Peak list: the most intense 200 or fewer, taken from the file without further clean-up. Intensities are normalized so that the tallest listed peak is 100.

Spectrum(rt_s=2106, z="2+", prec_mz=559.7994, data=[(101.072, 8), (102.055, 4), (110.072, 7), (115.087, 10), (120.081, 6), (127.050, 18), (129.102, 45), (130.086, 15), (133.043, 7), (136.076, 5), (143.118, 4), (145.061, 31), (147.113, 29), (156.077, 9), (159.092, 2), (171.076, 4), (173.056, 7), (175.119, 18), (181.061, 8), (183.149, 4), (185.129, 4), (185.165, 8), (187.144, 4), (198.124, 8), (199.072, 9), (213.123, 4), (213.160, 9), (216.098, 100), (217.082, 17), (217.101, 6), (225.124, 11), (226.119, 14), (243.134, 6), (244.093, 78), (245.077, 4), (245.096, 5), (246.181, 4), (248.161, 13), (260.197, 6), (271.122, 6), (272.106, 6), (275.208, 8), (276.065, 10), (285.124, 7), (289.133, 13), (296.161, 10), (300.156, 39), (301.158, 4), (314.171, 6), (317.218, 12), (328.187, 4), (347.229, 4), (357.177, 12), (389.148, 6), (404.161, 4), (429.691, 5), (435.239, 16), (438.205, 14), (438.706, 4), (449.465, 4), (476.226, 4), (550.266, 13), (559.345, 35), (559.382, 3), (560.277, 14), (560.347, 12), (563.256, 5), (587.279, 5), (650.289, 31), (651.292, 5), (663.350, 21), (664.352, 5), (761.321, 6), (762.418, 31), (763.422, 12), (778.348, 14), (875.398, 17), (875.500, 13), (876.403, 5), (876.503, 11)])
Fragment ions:
y1 147.113
y2 275.208
y3 435.239
y4 550.266
y5 663.350
y6 762.418
y7 875.500
b1 173.056
b2 244.093
b3 357.177
y1-H2O 129.102
y1-NH3 130.086
a1 145.061
a2 216.098
int. AI 185.129
int. IV-CO 185.165
int. IV 213.160
int. DC(cam) 276.065
int. C(cam)K 289.133
int. VLD 328.187
int. LDC(cam) 389.148
int. DC(cam)K 404.161
immonium C(cam) 133.043
a2 isotope 217.101
b2 isotope 245.096
y5 isotope 664.352
y6 isotope 763.422
y7 isotope 876.503
Ranking:
  (cam)-DAIVLDC(cam)KK: 80%
  D(cam)AIVLDC(cam)KK: 10%
These differ only in where the modification sits.
Taxon: Equus caballus
Neutral mass: 1117.584 Da

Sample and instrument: The biological material was derived from Equus caballus. The digesting enzyme was trypsin. MS used: Q Exactive.